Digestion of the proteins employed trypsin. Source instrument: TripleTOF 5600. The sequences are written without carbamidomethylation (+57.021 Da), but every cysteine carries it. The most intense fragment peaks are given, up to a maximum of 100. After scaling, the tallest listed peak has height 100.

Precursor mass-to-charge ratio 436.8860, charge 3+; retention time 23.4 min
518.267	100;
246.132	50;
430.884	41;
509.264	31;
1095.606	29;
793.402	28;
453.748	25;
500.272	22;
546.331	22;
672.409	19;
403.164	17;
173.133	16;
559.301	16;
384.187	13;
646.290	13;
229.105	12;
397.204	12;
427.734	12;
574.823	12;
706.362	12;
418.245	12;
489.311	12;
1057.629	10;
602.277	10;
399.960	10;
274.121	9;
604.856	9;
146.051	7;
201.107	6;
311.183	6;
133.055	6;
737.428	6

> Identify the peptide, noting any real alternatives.
CIELSCGSVRK
Conf.: very strong

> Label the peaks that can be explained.
489.311 -> y4+; 546.331 -> y5+; 706.362 -> y6+; 793.402 -> y7+; 397.204 -> y7++; 453.748 -> y8++; 518.267 -> y9++; 274.121 -> b2+; 403.164 -> b3+; 509.264 -> y9-H2O++; 246.132 -> a2+; 430.884 -> precursor-H2O+++